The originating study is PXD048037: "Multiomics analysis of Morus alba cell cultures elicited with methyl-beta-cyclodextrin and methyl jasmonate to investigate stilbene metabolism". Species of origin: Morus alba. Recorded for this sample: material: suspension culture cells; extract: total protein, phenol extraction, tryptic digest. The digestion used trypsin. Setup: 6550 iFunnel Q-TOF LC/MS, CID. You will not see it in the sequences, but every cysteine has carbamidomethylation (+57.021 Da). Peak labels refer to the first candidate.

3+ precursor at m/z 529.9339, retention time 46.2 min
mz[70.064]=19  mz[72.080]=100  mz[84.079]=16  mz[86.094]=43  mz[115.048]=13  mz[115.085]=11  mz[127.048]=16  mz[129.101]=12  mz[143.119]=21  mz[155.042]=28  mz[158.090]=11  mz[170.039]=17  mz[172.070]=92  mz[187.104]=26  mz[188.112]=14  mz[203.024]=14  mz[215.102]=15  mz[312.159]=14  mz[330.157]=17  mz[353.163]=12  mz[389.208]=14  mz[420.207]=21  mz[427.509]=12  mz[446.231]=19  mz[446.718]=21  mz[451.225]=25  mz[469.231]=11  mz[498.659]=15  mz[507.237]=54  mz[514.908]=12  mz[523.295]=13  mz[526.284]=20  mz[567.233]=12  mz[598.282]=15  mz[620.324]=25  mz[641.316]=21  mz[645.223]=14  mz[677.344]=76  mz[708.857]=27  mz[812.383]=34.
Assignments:
y4 420.21
y5 +S 507.24
y6 +L 620.32
y7 +G 677.34
y9++ +DV 446.23
y14++ 708.86
b2 +GN 172.07
b6 598.28
b8 +VD 812.38
y1-H2O 129.10
b2-NH3 155.04
b5-H2O 451.23
internal-VD 215.10
internal-PTVEV 526.28
immonium P 70.06
immonium V 72.08
immonium L/I 86.09
Best match: GNPTVEVDVGLSN[Deamidated]GTK
Est. probability: 0.95
Mods: deamidation on N13
Chemical formula: C66H110N18O27
Calculated mass: 1586.7788 Da
Precursor error: +0.7 ppm
Explained intensity: 64%
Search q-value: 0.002
Observed mass: 1586.780 Da
Stretches of unproven order: G1-N2, P3-E6, N13-K16